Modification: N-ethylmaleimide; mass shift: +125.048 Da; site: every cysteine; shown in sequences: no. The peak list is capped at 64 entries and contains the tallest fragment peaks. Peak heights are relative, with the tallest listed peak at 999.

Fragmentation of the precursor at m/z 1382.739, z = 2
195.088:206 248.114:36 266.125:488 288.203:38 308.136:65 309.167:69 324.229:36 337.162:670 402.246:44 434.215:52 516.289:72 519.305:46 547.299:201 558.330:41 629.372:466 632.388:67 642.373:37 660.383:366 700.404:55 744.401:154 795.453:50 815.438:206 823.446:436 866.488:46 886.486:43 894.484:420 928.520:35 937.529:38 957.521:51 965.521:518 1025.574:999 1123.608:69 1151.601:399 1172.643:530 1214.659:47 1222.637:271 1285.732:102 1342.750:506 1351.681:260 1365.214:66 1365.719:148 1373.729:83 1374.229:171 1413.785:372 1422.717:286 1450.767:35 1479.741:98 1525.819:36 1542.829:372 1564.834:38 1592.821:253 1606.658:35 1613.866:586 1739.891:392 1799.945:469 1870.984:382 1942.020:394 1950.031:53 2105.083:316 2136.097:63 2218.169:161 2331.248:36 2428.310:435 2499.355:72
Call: GHAAPILYAAWAEAGLFPIADLNNLR, near certain, 99%
Mods: none; Chemical formula: C129H194N34O34; Calculated mass: 2763.4497 Da; Bonds covered: 23 of 25; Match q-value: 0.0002; Protein: transketolase (Tkt, Q9VHN7); Protein positions: 75-100; Observed mass: 2763.463 Da; Order not fixed by the main ion series: G1-H2, L25-R26
Peak labels:
- b(2), 195.088
- b(3)-H2O, 248.114
- b(3), 266.125
- y(2), 288.203
- a(4), 309.167
- PIL internal, 324.229
- b(4), 337.162
- y(3), 402.246
- b(5), 434.215
- y(4), 516.289
- a(6), 519.305
- b(6), 547.299
- PILYA internal, 558.330
- y(5), 629.372
- a(7), 632.388
- b(7)-H2O, 642.373
- b(7), 660.383
- y(6), 744.401
- a(8), 795.453
- y(7), 815.438
- b(8), 823.446
- a(9), 866.488
- b(9), 894.484
- y(8), 928.520
- a(10), 937.529
- b(10), 965.521
- y(9), 1025.574
- a(11), 1123.608
- b(11), 1151.601
- y(10), 1172.643
- y(22)²⁺, 1214.659
- b(12), 1222.637
- y(11), 1285.732
- y(12), 1342.750
- b(13), 1351.681
- parent-H2O²⁺, 1373.729
- parent-NH3²⁺, 1374.229
- y(13), 1413.785
- b(14), 1422.717
- b(15), 1479.741
- y(14), 1542.829
- a(16), 1564.834
- b(16), 1592.821
- y(15), 1613.866
- b(17), 1739.891
- y(16), 1799.945
- y(17), 1870.984
- y(18), 1942.020
- b(19), 1950.031
- y(19), 2105.083
- b(21), 2136.097
- y(20), 2218.169
- y(21), 2331.248
- y(22), 2428.310
- y(23), 2499.355

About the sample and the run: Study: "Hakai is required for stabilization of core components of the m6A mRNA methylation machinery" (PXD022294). The specimen is from Drosophila melanogaster. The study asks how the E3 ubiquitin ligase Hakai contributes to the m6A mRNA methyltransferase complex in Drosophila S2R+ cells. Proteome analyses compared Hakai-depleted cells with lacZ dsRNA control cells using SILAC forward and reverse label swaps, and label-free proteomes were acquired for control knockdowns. Sample conditions: strain: S2R+; material: cells; silac mix: Hakai knockdown (heavy) vs lacZ control knockdown (light), forward. Proteins were proteolysed with trypsin. Instrument: Q Exactive Plus; fragmentation: HCD.